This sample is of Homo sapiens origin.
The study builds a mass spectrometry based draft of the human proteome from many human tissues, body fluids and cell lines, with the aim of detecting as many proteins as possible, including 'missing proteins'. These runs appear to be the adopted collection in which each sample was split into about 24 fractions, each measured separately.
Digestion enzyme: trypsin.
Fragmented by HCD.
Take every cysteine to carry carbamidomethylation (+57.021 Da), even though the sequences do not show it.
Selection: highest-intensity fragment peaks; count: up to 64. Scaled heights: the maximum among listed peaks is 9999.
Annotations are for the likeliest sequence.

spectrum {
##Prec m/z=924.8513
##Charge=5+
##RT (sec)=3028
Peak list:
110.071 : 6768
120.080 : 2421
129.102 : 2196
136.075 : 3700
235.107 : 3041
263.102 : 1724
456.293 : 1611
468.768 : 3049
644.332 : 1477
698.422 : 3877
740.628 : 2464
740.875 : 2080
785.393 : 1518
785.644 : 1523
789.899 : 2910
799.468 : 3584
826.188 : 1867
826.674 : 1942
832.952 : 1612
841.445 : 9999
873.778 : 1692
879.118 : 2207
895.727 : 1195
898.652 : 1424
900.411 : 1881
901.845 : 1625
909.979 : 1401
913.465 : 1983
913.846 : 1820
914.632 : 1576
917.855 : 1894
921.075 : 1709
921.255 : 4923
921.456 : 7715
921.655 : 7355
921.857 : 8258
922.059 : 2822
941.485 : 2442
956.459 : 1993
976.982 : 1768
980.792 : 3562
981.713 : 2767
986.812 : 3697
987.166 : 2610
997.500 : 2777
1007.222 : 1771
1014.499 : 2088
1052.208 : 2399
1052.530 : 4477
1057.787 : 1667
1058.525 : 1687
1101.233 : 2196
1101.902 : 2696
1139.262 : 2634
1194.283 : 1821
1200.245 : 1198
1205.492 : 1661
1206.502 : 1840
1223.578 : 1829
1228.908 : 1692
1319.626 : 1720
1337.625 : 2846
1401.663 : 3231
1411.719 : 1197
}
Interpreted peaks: 110.07 H immonium, 120.08 F immonium, 136.08 Y immonium, 235.11 a2, 263.10 b2, 456.29 y4, 468.77 y8^2, 698.42 y6, 799.47 y7, 841.45 y15^2, 879.12 y23^3, 909.98 y16^2, 921.26 parent-17^5, 921.46 parent-17^5+i, 921.66 parent-17^5+2i, 921.86 parent-17^5+3i, 986.81 y25^3, 1052.21 y27^3, 1101.23 y28^3, 1205.49 b9, 1206.50 b9+i
Call: DFEKNYNMYIFPVHWQFGQLDQHPIDGYLSHTELAPLR selected as M+1, 70% / DFEKNYNMYIFPVHWQ(deam)FGQLDQHPIDGYLSHTELAPLR, 5% / DFEKNYNMYIFPVHWQFGQ(deam)LDQHPIDGYLSHTELAPLR, 5%
Protein: SPARC (SPARC, P09486)
Organism: Homo sapiens
Precursor neutral mass: 4619.220 Da (M+1 peak)